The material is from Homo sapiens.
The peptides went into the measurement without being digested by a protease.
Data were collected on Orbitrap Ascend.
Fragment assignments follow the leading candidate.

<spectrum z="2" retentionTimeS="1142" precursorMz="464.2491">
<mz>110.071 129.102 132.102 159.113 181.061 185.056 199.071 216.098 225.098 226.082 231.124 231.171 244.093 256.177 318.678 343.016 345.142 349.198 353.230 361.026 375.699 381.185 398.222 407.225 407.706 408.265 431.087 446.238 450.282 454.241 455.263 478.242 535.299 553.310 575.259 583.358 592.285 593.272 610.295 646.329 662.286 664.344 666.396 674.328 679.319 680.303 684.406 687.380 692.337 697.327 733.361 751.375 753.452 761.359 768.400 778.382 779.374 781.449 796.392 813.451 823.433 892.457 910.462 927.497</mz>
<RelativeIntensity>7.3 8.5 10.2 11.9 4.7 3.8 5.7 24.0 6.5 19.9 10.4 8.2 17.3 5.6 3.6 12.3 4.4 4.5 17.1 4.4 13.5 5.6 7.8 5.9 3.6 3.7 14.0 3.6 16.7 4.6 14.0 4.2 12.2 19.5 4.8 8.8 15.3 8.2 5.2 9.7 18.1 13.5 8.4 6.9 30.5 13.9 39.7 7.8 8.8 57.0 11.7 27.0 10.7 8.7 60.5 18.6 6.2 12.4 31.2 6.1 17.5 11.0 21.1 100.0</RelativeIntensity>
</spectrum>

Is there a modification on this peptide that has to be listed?
No reportable modification.

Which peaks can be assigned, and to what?
132.102: y1 | 231.171: y2 | 455.263: y4 | 583.358: y5 | 684.406: y6 | 813.451: y7 | 407.225: y7++ | 244.093: b2 | 345.142: b3 | 610.295: b5 | 697.327: b6 | 796.392: b7 | 666.396: y6-H2O | 398.222: y7-H2O++ | 226.082: b2-H2O | 592.285: b5-H2O | 593.272: b5-NH3 | 679.319: b6-H2O | 680.303: b6-NH3 | 778.382: b7-H2O | 779.374: b7-NH3 | 216.098: a2 | 768.400: a7 | 927.497: parent | 225.098: internal HS | 454.241: internal TKHS | 110.071: immonium H

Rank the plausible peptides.
NETKHSVL
ID confidence: almost certain
Apparently also in the isolation window: RVPPPPHGA (2+, m/z 464.26): 256.177: b2 | 353.230: b3 | 450.282: b4 | 478.242: y5 | 781.449: b7